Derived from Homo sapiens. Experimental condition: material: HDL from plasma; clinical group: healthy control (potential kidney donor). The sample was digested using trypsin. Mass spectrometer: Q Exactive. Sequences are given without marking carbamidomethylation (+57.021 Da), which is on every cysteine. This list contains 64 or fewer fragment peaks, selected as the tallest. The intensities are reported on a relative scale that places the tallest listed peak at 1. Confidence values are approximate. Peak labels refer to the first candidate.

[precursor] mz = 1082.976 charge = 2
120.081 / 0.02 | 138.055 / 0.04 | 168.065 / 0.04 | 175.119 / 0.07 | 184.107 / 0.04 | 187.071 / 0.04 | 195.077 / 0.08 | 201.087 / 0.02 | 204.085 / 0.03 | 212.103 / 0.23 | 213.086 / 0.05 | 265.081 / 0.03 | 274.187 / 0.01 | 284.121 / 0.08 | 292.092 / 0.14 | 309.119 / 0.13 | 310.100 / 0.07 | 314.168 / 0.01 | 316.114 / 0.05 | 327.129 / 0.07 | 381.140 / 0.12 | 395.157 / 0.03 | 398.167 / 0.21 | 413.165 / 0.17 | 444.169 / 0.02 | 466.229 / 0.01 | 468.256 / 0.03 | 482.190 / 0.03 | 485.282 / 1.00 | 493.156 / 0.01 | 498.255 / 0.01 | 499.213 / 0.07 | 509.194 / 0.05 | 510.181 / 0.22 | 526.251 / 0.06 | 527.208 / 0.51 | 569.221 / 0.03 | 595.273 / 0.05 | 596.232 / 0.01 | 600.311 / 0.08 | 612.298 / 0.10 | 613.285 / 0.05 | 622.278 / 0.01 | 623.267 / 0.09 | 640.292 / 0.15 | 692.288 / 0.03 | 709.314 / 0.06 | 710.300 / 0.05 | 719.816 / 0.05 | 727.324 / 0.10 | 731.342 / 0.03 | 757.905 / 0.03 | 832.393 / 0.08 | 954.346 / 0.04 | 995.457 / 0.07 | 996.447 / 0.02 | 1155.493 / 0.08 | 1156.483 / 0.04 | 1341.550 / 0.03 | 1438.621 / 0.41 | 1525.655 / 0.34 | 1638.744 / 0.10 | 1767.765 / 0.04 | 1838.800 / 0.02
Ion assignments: [(175.119, "y1"), (184.107, "a2"), (187.071, "int. DA"), (195.077, "b2-NH3"), (201.087, "int. AE"), (212.103, "b2"), (213.086, "int. PD"), (274.187, "y2"), (284.121, "int. PDA"), (309.119, "b3-H2O"), (310.100, "b3-NH3"), (314.168, "int. AEI"), (316.114, "int. DAE"), (327.129, "b3"), (381.140, "b4-NH3"), (398.167, "b4"), (413.165, "int. PDAE"), (444.169, "int. PWC"), (468.256, "y4-NH3"), (485.282, "y4"), (499.213, "a5"), (509.194, "b5-H2O"), (510.181, "b5-NH3"), (526.251, "int. PDAEI"), (527.208, "b5"), (600.311, "y5"), (612.298, "a6"), (613.285, "int. PDAEIS"), (622.278, "b6-H2O"), (623.267, "b6-NH3"), (640.292, "b6"), (709.314, "b7-H2O"), (710.300, "b7-NH3"), (719.816, "y11^2"), (727.324, "b7"), (731.342, "y6"), (832.393, "y7"), (995.457, "y8"), (1155.493, "y9"), (1438.621, "y11"), (1525.655, "y12"), (1638.744, "y13"), (1767.765, "y14"), (1838.800, "y15")]
ID: NPDAEISPWCYTMDPNVR
Assignment confidence: very high
Chemical formula: C93H137N25O31S2 | Theoretical neutral mass: 2163.9354 Da | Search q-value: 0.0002 | Source protein: Apolipoprotein(a) (LPA, P08519) | Location: 1219-1236 | Species: Homo sapiens | Measured neutral mass: 2163.937 Da | Residues the ladder does not order: N1-P2, P8-W9, P15-N16